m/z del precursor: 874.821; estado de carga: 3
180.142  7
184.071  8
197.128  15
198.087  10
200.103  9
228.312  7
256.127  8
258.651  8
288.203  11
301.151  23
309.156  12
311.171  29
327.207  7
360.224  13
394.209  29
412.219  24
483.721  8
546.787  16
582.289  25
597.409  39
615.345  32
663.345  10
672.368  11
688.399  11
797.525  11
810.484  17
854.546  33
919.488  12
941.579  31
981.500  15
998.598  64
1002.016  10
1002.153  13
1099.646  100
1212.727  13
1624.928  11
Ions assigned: internal VP = 197.128, b3 = 200.103, y2 = 288.203, b4 = 301.151, internal PVN = 311.171, internal PVNT = 412.219, y5 = 597.409, y7 = 797.525, y8 = 854.546, y9 = 941.579, b12-18 = 981.500, y10 = 998.598, y11 = 1099.646, y12 = 1212.727
ID: GAATPAGTTATVPVNTITGSGSIPLVLR, 0.90
Modified residues: none | Chemical formula: C114H196N32O38 | Monoisotopic mass: 2621.4388 Da | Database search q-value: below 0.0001 | Protein: Translocation and assembly module TamB C-terminal domain-containing protein (CT0208, Q8KFW2) | Taxon: Chlorobaculum tepidum | Measured neutral mass: 2621.441 Da | Residues the ladder does not order: G1-A3, P5-T16, S22-I23, P24-V26, L27-R28

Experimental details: Sample species: Chlorobaculum tepidum TLS. Peptides were produced with trypsin as the protease. Acquired with HCD fragmentation.